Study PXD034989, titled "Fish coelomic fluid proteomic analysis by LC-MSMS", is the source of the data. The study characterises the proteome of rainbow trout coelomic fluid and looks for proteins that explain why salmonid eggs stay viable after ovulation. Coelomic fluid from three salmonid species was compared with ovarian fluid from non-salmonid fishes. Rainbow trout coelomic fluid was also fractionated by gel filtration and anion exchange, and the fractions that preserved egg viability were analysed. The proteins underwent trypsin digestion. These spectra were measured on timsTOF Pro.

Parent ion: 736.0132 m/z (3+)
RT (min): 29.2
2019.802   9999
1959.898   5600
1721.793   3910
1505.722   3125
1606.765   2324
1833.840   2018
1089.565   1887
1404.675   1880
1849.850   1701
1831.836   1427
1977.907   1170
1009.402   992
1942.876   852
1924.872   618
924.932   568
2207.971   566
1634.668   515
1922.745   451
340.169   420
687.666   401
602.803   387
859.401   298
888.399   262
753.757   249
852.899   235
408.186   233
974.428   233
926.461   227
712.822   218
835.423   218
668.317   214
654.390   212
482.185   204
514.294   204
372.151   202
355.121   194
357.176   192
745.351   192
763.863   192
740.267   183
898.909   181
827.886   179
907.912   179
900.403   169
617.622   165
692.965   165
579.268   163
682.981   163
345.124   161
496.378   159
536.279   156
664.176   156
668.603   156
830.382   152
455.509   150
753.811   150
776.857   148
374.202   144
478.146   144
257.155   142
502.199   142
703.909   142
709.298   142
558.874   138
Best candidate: EVQQDTTAEDVRPTEVTC(cam)K
Assignment confidence: confident
Elemental formula: C89H148N26O37S
Calculated mass: 2205.0219 Da
Error: -1.9 ppm
Matched intensity: 50%
Bonds covered: 9 of 18
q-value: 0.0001
Observed mass: 2205.018 Da
Stretches of unproven order: E1-V2, A8-E9, V11-V16, T17-K19
Fragment matches: 408.186 [y3], 1089.565 [y9], 602.803 [y10²⁺], 1404.675 [y12], 1505.722 [y13], 1606.765 [y14], 1721.793 [y15], 1849.850 [y16], 1977.907 [y17], 357.176 [b3], 536.279 [y9-H2O²⁺], 1831.836 [y16-H2O], 1959.898 [y17-H2O], 776.857 [b14-H2O²⁺], 372.151 [int QQD]
Probable co-eluting peptide: SVPGC(cam)AESC(cam)FHDGQC(cam)PAAQK, charge 3, m/z 735.97; its peaks: 514.294 [y5], 859.401 [y8], 974.428 [y9], 1634.668 [y14], 1922.745 [y17], 2019.802 [y18]